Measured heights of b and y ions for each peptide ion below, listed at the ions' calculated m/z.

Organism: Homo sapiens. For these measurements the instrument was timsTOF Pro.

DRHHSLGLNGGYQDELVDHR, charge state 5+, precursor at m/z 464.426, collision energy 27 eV
272.135 3440 [b2]
273.630 8760 [b4^2]
312.178 4863 [y2]
317.146 10000 [b5^2]
320.182 1009 [y5^2]
373.688 3716 [b6^2]
402.199 7202 [b7^2]
409.194 4082 [b3]
427.205 3579 [y3]
442.217 4863 [y7^2]
458.741 5137 [b8^2]
515.763 4817 [b9^2]
526.273 2798 [y4]
546.253 3027 [b4]
572.784 3210 [b11^2]
633.285 6606 [b5]
639.357 2202 [y5]
644.799 4541 [y11^2]
746.369 3027 [b6]
768.400 2294 [y6]
803.391 4128 [b7]
883.427 5552 [y7]
1011.485 3806 [y8]

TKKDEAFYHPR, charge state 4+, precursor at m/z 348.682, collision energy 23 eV
230.150 7393 [b2]
272.172 10000 [y2]
409.231 3696 [y3]
473.272 5547 [b4]
572.294 4370 [y4]
673.352 1932 [b6]
719.362 5796 [y5]
820.420 8403 [b7]

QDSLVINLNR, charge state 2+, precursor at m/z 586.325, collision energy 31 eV
244.093 2625 [b2]
331.125 2822 [b3]
402.246 1648 [y3]
516.289 10000 [y4]
543.277 1229 [b5]
629.373 3604 [y5]
728.441 5391 [y6]
841.525 1787 [y7]
928.557 3855 [y8]
1043.584 2012 [y9]

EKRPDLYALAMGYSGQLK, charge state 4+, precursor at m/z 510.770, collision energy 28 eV
445.277 4299 [y4]
487.259 10000 [b8^2]
532.309 9473 [y5]
579.319 6929 [b10^2]
626.326 6577 [b5]
673.350 6841 [b12^2]
695.372 4124 [y6]
739.410 6841 [b6]
752.394 6577 [y7]
973.510 3245 [b8]

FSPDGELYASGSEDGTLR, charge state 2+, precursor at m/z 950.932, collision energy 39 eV
446.272 7456 [y4]
447.187 4182 [b4]
561.299 6636 [y5]
633.251 6548 [b6]
690.342 818 [y6]
746.336 4727 [b7]
777.374 3909 [y7]
834.395 10000 [y8]
909.399 5820 [b8]
921.427 6001 [y9]
980.436 4727 [b9]
992.464 7002 [y10]
1155.528 8818 [y11]
1268.612 3000 [y12]
1340.564 1000 [b13]

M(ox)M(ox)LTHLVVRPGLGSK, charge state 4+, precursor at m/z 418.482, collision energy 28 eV
291.166 4595 [y3]
404.250 10000 [y4]
408.162 4055 [b3]
456.785 7705 [y9^2]
461.272 6284 [y5]
513.327 6147 [y10^2]
558.325 5947 [y6]
646.269 3242 [b5]
714.426 4797 [y7]
813.494 2771 [y8]
1025.647 5610 [y10]

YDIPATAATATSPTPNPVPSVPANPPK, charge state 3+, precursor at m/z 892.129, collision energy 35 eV
341.218 5591 [y3]
392.182 3118 [b3]
526.298 5806 [y5]
623.351 7744 [y6]
722.420 6343 [y7]
732.356 3979 [b7]
906.504 10000 [y9]
1142.103 6343 [y24^2]
1361.658 5806 [b14]

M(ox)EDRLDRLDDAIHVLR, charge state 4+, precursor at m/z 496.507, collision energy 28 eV
262.669 3088 [y4^2]
288.203 5537 [y2]
387.271 8628 [y3]
466.716 3628 [b7^2]
469.756 1814 [y8^2]
524.330 10000 [y4]
580.772 4265 [b9^2]
637.414 3872 [y5]
638.285 5195 [b10^2]
673.804 6372 [b11^2]
730.346 2402 [b12^2]
776.324 1666 [b6]
798.875 3040 [b13^2]
823.478 441 [y7]

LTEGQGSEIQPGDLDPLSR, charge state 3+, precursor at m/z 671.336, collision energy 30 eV
262.151 6558 [y2]
375.235 6621 [y3]
472.288 4570 [y4]
485.254 10000 [y9^2]
529.262 8408 [b5]
587.315 2185 [y5]
673.315 5894 [b7]
700.399 3906 [y6]
802.358 3445 [b8]
815.426 4702 [y7]
872.447 6426 [y8]
899.434 3840 [y17^2]
915.442 4238 [b9]
969.500 9404 [y9]
1043.500 5366 [b10]
1097.559 3445 [y10]

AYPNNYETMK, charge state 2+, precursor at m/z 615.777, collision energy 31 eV
235.108 6333 [b2]
278.153 2130 [y2]
379.201 5269 [y3]
508.244 6626 [y4]
671.307 3906 [y5]
785.350 3728 [y6]
899.393 4202 [y7]
996.445 10000 [y8]